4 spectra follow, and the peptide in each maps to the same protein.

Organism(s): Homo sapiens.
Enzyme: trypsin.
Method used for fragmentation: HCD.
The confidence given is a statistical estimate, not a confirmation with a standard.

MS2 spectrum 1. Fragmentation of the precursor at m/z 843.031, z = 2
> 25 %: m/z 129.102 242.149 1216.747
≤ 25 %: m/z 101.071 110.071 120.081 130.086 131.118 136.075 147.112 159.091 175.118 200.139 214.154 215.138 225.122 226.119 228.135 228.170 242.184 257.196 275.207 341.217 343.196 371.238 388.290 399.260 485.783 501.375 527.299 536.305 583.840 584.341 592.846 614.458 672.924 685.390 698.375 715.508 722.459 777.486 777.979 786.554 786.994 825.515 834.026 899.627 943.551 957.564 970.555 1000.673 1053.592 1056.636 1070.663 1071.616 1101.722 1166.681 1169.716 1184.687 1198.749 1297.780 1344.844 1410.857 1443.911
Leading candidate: IQVKDTTIATILLKK - firm, 99%
Peak identities:
101.071  immonium Q
129.102  y1-18
130.086  y1-17
147.112  y1
200.139  int QV-28
214.154  a2
215.138  int TI
225.122  b2-17
228.135  int QV
228.170  int VK
242.149  b2
242.184  int LK
257.196  y2-18
275.207  y2
341.217  b3
343.196  int VKD
388.290  y3
399.260  int IATI
485.783  b9^2
501.375  y4
527.299  b10-18^2
536.305  b10^2
583.840  b11-18^2
584.341  b5
592.846  b11^2
614.458  y5
672.924  y12^2
685.390  b6
715.508  y6
722.459  y13^2
777.486  y14-18^2
777.979  y14-17^2
834.026  prec-18^2
899.627  y8
970.555  b9
1000.673  y9
1053.592  b10-18
1101.722  y10
1166.681  b11-18
1184.687  b11
1198.749  y11-18
1216.747  y11
1297.780  b12
1344.844  y12
1410.857  b13
1443.911  y13

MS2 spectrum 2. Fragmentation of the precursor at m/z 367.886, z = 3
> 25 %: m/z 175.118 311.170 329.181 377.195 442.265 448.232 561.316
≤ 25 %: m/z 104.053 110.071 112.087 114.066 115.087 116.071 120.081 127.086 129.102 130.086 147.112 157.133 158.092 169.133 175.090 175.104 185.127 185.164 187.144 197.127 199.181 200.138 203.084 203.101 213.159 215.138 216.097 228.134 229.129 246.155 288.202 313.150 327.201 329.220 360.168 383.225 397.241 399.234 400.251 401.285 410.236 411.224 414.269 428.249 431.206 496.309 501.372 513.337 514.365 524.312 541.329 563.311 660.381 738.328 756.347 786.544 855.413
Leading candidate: LTNLVIAMAR - firm, 99%
Peak identities:
104.053  immonium M
112.087  immonium R-17
157.133  int IA-28
158.092  y1-17
175.090  int AM-28
175.118  y1
185.127  int IA
185.164  int LV-28
187.144  a2
197.127  b2-18
200.138  int NL-28
203.084  int AM
213.159  int LV
215.138  b2
216.097  int TN
228.134  int NL
229.129  y2-17
246.155  y2
311.170  b3-18
327.201  int NLV
329.181  b3
360.168  y3-17
377.195  y3
414.269  a4
428.249  int TNLV
431.206  y4-17
442.265  b4
448.232  y4
513.337  a5
541.329  b5
561.316  y5
660.381  y6

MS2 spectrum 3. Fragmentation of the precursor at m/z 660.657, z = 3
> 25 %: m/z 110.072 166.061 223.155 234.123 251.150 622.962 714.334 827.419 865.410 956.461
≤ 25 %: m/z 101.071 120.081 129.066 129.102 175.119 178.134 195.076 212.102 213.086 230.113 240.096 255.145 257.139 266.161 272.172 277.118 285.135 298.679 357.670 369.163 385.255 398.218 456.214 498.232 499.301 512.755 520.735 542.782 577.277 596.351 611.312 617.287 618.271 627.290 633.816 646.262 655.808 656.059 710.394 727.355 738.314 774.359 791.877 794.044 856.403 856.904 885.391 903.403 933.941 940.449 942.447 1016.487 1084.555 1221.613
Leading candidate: LHFEMTHKEIPC[+57.0215]QGPR - firm, 99%
Peak identities:
101.071  immonium Q
110.072  immonium H
120.081  immonium F
175.119  y1
223.155  a2
251.150  b2
255.145  y2-17
257.139  int HF-28
266.161  int HK
272.172  y2
277.118  int FE
285.135  int HF
357.670  y6^2
398.218  b3
512.755  b8^2
542.782  y9^2
577.277  b9^2
611.312  y10^2
617.287  y5
622.962  y15^3
633.816  b10^2
714.334  y6
727.355  y12^2
791.877  y13^2
827.419  y7
856.403  y14-18^2
856.904  y14-17^2
865.410  y14^2
933.941  y15^2
956.461  y8
1084.555  y9
1221.613  y10

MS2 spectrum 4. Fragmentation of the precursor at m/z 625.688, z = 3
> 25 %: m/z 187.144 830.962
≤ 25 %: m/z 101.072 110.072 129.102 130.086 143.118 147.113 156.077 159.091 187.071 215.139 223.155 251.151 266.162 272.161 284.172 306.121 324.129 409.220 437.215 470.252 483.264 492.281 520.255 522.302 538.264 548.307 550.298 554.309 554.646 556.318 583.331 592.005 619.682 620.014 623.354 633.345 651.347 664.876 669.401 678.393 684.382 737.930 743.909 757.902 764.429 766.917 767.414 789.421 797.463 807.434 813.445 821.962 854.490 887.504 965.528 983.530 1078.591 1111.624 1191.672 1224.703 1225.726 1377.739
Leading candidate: TLGEHIIKEGLTLWHK - firm, 99%
Peak identities:
110.072  immonium H
129.102  y1-18
130.086  y1-17
147.113  y1
159.091  immonium W
187.071  int GE
187.144  a2
215.139  b2
223.155  int HI-28
251.151  int HI
266.162  y2-18
272.161  b3
284.172  y2
306.121  int GEH-18
324.129  int GEH
437.215  int LGEH
470.252  y3
483.264  y8-18^2
520.255  b5-18
538.264  b5
554.309  y14^3
554.646  y14^3 iso1
556.318  y9^2
583.331  y4
592.005  y15^3
619.682  prec-18^3
620.014  prec-17^3
623.354  a6
651.347  b6
669.401  y11^2
684.382  y5
737.930  y12^2
764.429  b7
797.463  y6
821.962  y14-18^2
830.962  y14^2
854.490  y7
887.504  y15^2
965.528  y8-18
983.530  y8
1078.591  b10
1111.624  y9
1191.672  b11
1224.703  y10

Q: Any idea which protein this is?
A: A-kinase anchor protein 3 (AKAP3, O75969).

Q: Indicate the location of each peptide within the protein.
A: LHFEMTHKEIPCQGPR (97-112), LTNLVIAMAR (131-140), IQVKDTTIATILLKK (306-320), TLGEHIIKEGLTLWHK (448-463).

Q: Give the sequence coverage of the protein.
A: 7%, that is 57 of 853 residues.